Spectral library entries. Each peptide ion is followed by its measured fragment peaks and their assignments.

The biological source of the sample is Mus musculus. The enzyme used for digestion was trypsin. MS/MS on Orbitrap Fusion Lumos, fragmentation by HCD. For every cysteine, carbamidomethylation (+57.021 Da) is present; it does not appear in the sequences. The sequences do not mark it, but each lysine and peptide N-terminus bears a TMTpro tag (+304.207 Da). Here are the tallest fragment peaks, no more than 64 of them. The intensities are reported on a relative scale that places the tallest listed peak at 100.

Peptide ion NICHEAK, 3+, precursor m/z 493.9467
"692.374","100" = b3
"110.071","99" = Imm-H
"522.358","90" = y2
"419.258","71" = b1
"532.342","64" = b2
"651.401","54" = y3
"451.321","44" = y1
"830.402","38"
"829.399","26"
"479.741","26" = b5^2+
"664.379","26" = a3
"415.220","24" = b4^2+
"601.364","23"
"504.348","21" = a2
"401.222","20"
"788.460","20" = y4
"230.171","14"
"394.733","13" = y4^2+
"369.715","13"
"305.215","12" = whole tag
"465.744","12" = y5-H2O^2+
"175.119","12"
"633.392","10" = y3-H2O
"267.109","9" = int(HE)
"663.355","9"
"298.097","9" = int(CH)
"451.268","9"
"662.850","8"
"661.853","8"
"660.348","7"
"828.397","7"
"210.026","7"
"515.260","6" = b6^2+
"178.259","6"
"948.491","6" = y5
"239.114","6" = int(HE-CO)
"958.477","5" = b5
"232.177","5"
"1171.585","5"
"275.188","5"
"616.383","5"
"388.289","5"
"1159.556","5"
"474.749","5" = y5^2+
"521.356","5"
"549.369","5"
"1167.582","5"
"827.389","5"
"625.835","5"
"826.389","5"
"427.140","5" = int(CHE)
"249.099","5" = int(HE-H2O)
"266.674","5"
"136.076","4"
"270.103","4" = int(CH-CO)
"357.989","4"
"1169.592","4"
"391.263","4" = a1
"812.368","4"
"252.677","4"
"691.369","4"
"1165.576","4"
"433.274","4"
"323.226","4"
How sure: 99%

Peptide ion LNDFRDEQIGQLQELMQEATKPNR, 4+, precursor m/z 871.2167
"747.459","100"
"946.165","83" = y21^3+ 13C
"841.418","66"
"647.369","60" = b3
"728.334","52"
"1218.577","48"
"1103.556","42"
"940.486","41"
"945.830","40" = y21^3+
"178.261","36"
"597.293","35"
"1108.240","33"
"632.431","30"
"878.500","30"
"409.231","30"
"810.921","28" = b11^2+
"519.346","28"
"996.011","25" = b14^2+
"175.119","24" = y1
"965.531","24"
"1052.559","23" = b15^2+
"386.215","23" = y3
"658.389","20"
"1103.905","18"
"230.171","18"
"387.151","18"
"1123.599","17"
"104.053","17" = Imm-M
"1489.697","17"
"867.462","16" = b12^2+
"1105.588","16"
"931.495","15" = b13^2+
"323.225","15"
"1034.552","14"
"136.076","14"
"1340.187","14"
"751.345","13"
"867.212","13" = precursor-NH3^4+ 13C
"864.428","13"
"1374.669","11"
"553.299","11"
"866.960","11" = precursor-NH3^4+
"1024.558","11"
"305.215","11" = whole tag
"1107.902","11"
"439.753","11"
"1581.791","11"
"406.263","11"
"1024.044","10" = y15^2+
"661.836","10" = b8^2+
"474.264","9"
"848.500","9"
"392.204","9"
"990.603","9" = y6
"1317.638","9"
"120.081","9" = Imm-F
"1238.621","9"
"451.321","9"
"718.379","9" = b9^2+
"1378.749","9" = y9
"495.806","8" = y6^2+
"1119.648","8" = y7
"1118.237","8"
"508.772","8"
How sure: 99%

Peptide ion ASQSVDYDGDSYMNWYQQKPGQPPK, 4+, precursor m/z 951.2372
"645.426","100" = y3
"892.471","40" = b6
"548.373","36" = y2
"927.559","36" = y6
"451.320","35" = y1
"136.076","32" = Imm-Y
"388.288","28"
"305.215","25" = whole tag
"777.444","23" = b5
"323.216","21" = y3^2+
"678.375","20" = b4
"591.343","15" = b3
"1170.562","14" = b8
"376.252","12" = b1
"1055.534","11" = b7
"159.092","11" = Imm-W
"283.140","10" = int(PGQ)
"852.490","10" = int(YQQK)
"230.171","9"
"1342.608","8" = b10
"680.434","8" = y7^2+
"274.690","8" = y2^2+
"561.369","8" = int(QK)
"463.285","8" = b2
"689.426","7" = int(QQK)
"715.443","7" = int(QKPG)
"759.432","7" = b5-H2O
"251.103","7" = int(SY)
"660.365","7" = b4-H2O
"1411.635","7" = b11-H2O
"890.024","6" = y10^2+
"808.496","6" = y9^2+
"178.265","6"
"919.525","6"
"348.256","6" = a1
"330.686","5"
"644.422","5"
"910.535","5" = y6-NH3
"461.304","5"
"851.486","5"
"749.450","5" = a5
"279.098","5" = int(DY)
"1429.640","5" = b11
"446.739","4"
"715.327","4"
"672.399","4"
"1012.436","4"
"178.255","4"
"756.462","4" = y4-NH3
"589.364","4"
"1134.622","4"
"380.219","4"
"357.105","4"
"735.951","4" = y8-NH3^2+
"563.347","4" = a3
"273.135","3" = int(NW-CO)
"101.071","3" = Imm-Q
"246.091","3" = int(MN)
"971.560","3"
"172.108","3"
"1227.577","3" = b9
"301.130","3" = int(NW)
"394.124","3" = int(DYD)
"1038.579","3"
How sure: 90%

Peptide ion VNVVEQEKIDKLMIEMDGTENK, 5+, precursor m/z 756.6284
"617.395","100" = b3
"451.320","89" = y1
"565.363","87" = y2
"388.288","58"
"305.215","53" = whole tag
"518.326","52" = b2
"716.463","42" = b4
"813.821","36" = b13^3+
"732.447","34" = b11^3+
"770.141","33" = b12^3+
"178.258","31"
"694.406","28" = y3
"230.170","28"
"552.368","28"
"894.530","24" = b15^3+
"845.506","21" = b5
"404.283","18" = b1
"703.432","17"
"767.960","16" = b8^2+
"548.337","16" = y2-NH3
"851.512","16" = b14^3+
"358.735","15"
"661.422","14" = int(KID)
"909.573","13"
"676.395","13" = y3-H2O
"706.420","13"
"665.454","12"
"102.055","12" = Imm-E
"595.307","11"
"976.551","11" = b17^3+
"1189.604","10"
"590.349","10"
"461.306","10"
"589.403","10" = a3
"217.135","10" = int(LM-CO)
"966.602","10"
"245.130","9" = int(LM)
"309.201","9"
"740.438","9"
"769.808","9"
"258.109","9" = int(EQ)
"995.559","9" = b18^3+
"832.475","8"
"796.981","8"
"226.082","8"
"1262.728","8"
"562.352","8" = int(EK)
"194.647","8"
"808.148","8"
"882.015","8" = b10^2+
"330.188","8"
"377.211","7"
"178.268","7"
"677.382","7" = y3-NH3
"1140.661","7"
"1076.644","7"
"546.394","7" = int(KI)
"576.332","7"
"405.315","7"
"690.410","7" = int(QEK)
"919.039","6"
"824.500","6" = b9^2+
"232.177","6"
"547.363","6"
How sure: 99%

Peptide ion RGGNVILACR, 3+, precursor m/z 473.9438
"175.119","100" = y1
"633.355","96"
"632.353","93" = y5
"210.025","62"
"451.320","61"
"630.847","59"
"519.271","52" = y4
"791.478","43"
"305.214","40" = whole tag
"136.076","39"
"323.225","39"
"790.474","30"
"318.123","29" = y2-NH3
"630.346","28"
"672.376","27" = b4-NH3
"158.092","26" = y1-NH3
"380.741","25"
"960.513","25" = y9 13C
"959.509","24" = y9
"451.282","24" = b6^2+
"406.187","23" = y3
"507.824","22" = b7^2+
"149.149","22"
"110.071","21"
"549.284","21"
"173.092","20"
"230.170","19"
"178.053","19"
"178.261","18"
"229.130","18"
"546.358","18"
"381.213","18"
"394.738","18" = b5^2+
"514.234","17"
"363.131","17"
"788.471","16" = b5
"624.843","16"
"456.256","16"
"614.385","16"
"112.087","15" = Imm-R-NH3
"543.341","15" = b8^2+
"787.469","15"
"678.326","15"
"418.299","15"
"468.278","14"
"102.055","14"
"388.288","14"
"622.837","13"
"771.443","13" = b5-NH3
"437.282","13"
"624.342","11"
"440.282","11"
"807.372","11"
"558.332","11" = b3-NH3
"201.123","10"
"389.161","10" = y3-NH3
"646.350","10"
"235.119","10"
"345.204","10" = b4^2+
"645.348","9"
"116.071","9"
"115.086","9"
"125.071","9"
"173.128","9"
How sure: 99%